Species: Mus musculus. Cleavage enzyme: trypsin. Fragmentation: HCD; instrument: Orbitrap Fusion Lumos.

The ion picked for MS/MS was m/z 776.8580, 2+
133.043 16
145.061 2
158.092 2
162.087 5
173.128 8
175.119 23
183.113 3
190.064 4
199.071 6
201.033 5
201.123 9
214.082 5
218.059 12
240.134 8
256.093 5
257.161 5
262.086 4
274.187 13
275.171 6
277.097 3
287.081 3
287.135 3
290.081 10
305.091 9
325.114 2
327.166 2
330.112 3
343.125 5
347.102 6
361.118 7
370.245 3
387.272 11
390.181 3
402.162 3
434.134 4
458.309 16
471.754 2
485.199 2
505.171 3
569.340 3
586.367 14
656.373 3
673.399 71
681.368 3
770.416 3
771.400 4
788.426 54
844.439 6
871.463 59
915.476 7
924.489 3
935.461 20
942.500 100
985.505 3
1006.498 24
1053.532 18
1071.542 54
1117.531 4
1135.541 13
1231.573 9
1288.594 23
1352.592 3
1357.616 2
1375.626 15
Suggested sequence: LSGC(+57.02)EAM(+15.99)DSQALVR (99%)
Modifications: carbamidomethylation on C4 and oxidation on M7
Formula: C61H105N19O24S2
Monoisotopic mass: 1551.7021 Da
Precursor error: -0.4 ppm
Explained intensity: 87%
Protein's organism: Mus musculus
Peak labels:
  942.500 y9-CH4SO
  673.399 y6
  871.463 y8-CH4SO
  788.426 y7
  1071.542 y10-CH4SO
  1006.498 y9
  1288.594 y12-CH4SO
  175.119 y1
  935.461 y8
  133.043 immonium C(cam)
  458.309 y4
  1375.626 y13-CH4SO
  586.367 y5
  1135.541 y10
  274.187 y2
  218.059 int. GC(+57.02)
  387.272 y3
  290.081 int. C(+57.02)E
  305.091 int. SGC(+57.02)
  1231.573 y11-CH4SO
  201.123 b2
  240.134 b3-H2O
  173.128 a2
  361.118 int. C(+57.02)EA
  347.102 int. GC(+57.02)E
  257.161 y2-NH3
  1117.531 y10-H2O
  262.086 int. C(+57.02)E-CO
  190.064 int. GC(+57.02)-CO
  434.134 int. SGC(+57.02)E
  771.400 y7-NH3
  402.162 int. DSQA
  770.416 y7-H2O
  183.113 b2-H2O
  569.340 y5-NH3
  287.081 int. SGC(+57.02)-H2O
  1352.592 y12
  656.373 y6-NH3
  370.245 y3-NH3
  287.135 int. SQA
  158.092 y1-NH3
  145.061 int. SG